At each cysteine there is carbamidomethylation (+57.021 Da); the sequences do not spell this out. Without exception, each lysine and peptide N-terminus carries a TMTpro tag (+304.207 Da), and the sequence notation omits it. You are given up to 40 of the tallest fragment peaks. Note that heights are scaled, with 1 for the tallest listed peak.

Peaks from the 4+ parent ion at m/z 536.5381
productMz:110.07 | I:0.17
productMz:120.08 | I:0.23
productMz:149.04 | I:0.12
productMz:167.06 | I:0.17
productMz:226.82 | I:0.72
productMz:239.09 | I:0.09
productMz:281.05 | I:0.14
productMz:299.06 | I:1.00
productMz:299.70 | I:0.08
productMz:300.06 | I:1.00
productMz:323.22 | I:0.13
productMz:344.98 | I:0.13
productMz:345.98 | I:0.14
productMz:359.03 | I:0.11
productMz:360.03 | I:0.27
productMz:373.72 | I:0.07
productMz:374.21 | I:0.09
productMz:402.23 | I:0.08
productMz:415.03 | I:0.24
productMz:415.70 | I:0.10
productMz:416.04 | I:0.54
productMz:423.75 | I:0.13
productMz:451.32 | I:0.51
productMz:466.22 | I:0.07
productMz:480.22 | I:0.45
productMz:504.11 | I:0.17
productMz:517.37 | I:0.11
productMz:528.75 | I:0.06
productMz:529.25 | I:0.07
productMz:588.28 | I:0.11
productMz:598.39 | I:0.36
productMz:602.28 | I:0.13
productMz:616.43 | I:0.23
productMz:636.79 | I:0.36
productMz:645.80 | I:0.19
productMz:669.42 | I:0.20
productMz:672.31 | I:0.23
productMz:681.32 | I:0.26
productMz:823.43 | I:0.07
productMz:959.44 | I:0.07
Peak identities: 451.32 -> y1, 598.39 -> y2, 299.70 -> y2++, 669.42 -> y3, 415.70 -> b5++, 959.44 -> b6, 480.22 -> b6++, 528.75 -> b7++, 602.28 -> b8++, 645.80 -> b9++, 681.32 -> b10++, 636.79 -> b9-H2O++, 672.31 -> b10-H2O++, 110.07 -> immonium H, 120.08 -> immonium F, 529.25 -> b7++ iso1
Top candidate: HASDDEPFSALAFK
How sure: 99%
Not ruled out: -
PTMs: only the fixed ones; Precursor mass error: -0.5 ppm; Bond coverage: 9 of 13; Order taken from the database: H1-D5

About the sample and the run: Protein cleavage by trypsin. The peptides were measured on Orbitrap Fusion Lumos.